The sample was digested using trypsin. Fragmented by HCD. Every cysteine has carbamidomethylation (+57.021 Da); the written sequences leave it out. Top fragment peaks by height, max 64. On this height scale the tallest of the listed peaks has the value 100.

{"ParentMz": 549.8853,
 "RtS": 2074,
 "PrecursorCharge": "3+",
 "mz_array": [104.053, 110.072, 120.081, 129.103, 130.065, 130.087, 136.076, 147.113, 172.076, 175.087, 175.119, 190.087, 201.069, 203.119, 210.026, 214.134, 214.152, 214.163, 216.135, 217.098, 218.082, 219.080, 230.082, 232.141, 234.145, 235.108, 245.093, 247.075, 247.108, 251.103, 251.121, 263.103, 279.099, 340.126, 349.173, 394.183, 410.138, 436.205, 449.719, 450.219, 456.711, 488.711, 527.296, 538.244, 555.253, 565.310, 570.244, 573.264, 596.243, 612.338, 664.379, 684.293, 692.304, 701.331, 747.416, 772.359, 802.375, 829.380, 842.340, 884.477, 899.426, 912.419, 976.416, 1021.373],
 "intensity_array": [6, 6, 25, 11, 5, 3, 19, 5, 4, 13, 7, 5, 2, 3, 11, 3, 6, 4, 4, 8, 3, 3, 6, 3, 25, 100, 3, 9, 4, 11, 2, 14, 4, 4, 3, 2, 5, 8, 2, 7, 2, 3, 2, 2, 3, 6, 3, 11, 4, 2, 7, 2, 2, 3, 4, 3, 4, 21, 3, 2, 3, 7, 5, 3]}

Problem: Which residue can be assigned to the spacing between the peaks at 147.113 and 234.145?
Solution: Subtraction gives 87.032, which matches the residue mass of serine (S) (87.032).

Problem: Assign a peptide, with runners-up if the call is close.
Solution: DFMDYM(ox)GAQHSDSK
How sure: 99%

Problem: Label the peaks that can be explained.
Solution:
104.053	M immonium
110.072	H immonium
120.081	F immonium
129.103	y1-H2O
130.087	y1-NH3
136.076	Y immonium
147.113	y1
216.135	y2-H2O
219.080	internal-MD-CO
234.145	y2
235.108	a2
245.093	b2-H2O
247.075	internal-MD
251.103	internal-DY-CO
263.103	b2
279.099	internal-DY
340.126	internal-HSD
349.173	y3
394.183	internal-GAQH
410.138	internal-MDY
436.205	y4
456.711	y9-CH4SO(2+)
488.711	y9(2+)
538.244	y10-CH4SO(2+)
555.253	y5-H2O
570.244	y10(2+)
573.264	y5
684.293	y6-NH3
772.359	y7
829.380	y8
912.419	y9-CH4SO
976.416	y9

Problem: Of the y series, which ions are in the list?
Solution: y1, y2, y3, y4, y5, y7, y8, y9 and y10.

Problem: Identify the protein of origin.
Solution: Ribosomal oxygenase 1 (RIOX1, Q9H6W3, Homo sapiens), residues 457 to 470.

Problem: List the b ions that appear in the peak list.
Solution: b2.

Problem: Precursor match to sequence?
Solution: Theoretical m/z 549.8853; mass error 0.0 ppm.